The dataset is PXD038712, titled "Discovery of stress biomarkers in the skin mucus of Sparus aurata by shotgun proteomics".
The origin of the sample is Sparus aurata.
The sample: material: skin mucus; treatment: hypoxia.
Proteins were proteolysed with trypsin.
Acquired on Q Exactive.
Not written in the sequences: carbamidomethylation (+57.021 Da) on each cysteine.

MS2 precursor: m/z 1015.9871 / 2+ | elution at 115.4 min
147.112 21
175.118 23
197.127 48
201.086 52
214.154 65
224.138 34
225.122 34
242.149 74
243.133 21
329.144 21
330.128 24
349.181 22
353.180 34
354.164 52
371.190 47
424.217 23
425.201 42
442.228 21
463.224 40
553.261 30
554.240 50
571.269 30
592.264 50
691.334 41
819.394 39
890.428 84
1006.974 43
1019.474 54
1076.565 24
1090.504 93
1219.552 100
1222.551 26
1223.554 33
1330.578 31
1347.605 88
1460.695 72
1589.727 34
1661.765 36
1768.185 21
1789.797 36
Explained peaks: 175.118 is y1; 201.086 is int EA; 214.154 is a2; 224.138 is b2-H2O; 225.122 is b2-NH3; 242.149 is b2; 243.133 is int LE; 329.144 is int QEA; 330.128 is int EAE; 349.181 is y3; 353.180 is b3-H2O; 354.164 is b3-NH3; 371.190 is b3; 424.217 is b4-H2O; 425.201 is b4-NH3; 442.228 is b4; 463.224 is y4; 553.261 is b5-H2O; 554.240 is b5-NH3; 571.269 is b5; 592.264 is y5; 691.334 is y6; 819.394 is y7; 890.428 is y8; 1006.974 is parent-H2O(2+); 1019.474 is y9; 1090.504 is y10; 1219.552 is y11; 1330.578 is y12-NH3; 1347.605 is y12; 1460.695 is y13; 1589.727 is y14; 1789.797 is y16
Call: QLEAELQEAEAQVENSSR
Reliability: high
Chemical formula: C82H135N25O35; Calculated mass: 2029.9552 Da; Precursor error: +2.2 ppm; Intensity explained: 88%; Bonds covered: 15 of 17; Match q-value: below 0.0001; Organism: Sparus aurata; Neutral mass: 2029.960 Da